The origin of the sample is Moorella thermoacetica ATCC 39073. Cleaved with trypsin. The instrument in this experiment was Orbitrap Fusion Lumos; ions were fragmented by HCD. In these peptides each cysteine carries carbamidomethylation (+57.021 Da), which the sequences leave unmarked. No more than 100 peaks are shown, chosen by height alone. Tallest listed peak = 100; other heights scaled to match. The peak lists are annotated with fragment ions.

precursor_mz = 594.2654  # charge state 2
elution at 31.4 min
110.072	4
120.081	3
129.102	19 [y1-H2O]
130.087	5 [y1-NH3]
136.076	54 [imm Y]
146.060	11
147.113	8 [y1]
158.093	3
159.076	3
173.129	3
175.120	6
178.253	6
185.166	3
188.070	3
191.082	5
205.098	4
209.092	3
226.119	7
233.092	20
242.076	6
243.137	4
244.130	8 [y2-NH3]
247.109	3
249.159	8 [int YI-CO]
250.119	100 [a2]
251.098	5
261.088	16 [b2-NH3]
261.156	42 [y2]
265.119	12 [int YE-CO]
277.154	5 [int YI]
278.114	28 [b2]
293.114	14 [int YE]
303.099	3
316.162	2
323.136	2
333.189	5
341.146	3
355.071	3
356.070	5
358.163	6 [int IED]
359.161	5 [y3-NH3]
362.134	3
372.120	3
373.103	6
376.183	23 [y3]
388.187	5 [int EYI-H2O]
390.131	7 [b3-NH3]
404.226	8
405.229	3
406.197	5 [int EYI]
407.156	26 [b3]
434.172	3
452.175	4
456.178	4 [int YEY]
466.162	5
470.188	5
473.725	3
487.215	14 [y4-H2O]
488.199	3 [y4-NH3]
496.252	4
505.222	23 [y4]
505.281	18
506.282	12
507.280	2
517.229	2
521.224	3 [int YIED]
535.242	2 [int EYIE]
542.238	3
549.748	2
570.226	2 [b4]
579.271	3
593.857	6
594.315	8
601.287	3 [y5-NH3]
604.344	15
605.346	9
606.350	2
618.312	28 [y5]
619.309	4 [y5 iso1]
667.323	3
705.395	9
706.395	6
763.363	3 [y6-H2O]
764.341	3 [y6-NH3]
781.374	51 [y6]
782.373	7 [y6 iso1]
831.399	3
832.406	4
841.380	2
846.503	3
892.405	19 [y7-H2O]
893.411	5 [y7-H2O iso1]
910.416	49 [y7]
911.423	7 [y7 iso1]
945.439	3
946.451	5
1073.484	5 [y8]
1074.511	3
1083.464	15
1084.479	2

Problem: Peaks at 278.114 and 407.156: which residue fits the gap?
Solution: The two peaks differ by 129.042; this matches glutamate (E), residue mass 129.043.

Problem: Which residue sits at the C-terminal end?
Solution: Lysine [K].

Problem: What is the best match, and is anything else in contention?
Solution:
* NYEYIEDNK (confidence 0.99)
Another precursor seems to contribute: TGSLHTSFNQTVTATGR/3 at m/z 593.30, with 159.076 [b2], 175.120 [y1], 333.189 [y3], 404.226 [y4], 496.252 [b5], 604.344 [y6], 705.395 [y7], 831.399 [b8], 945.439 [b9]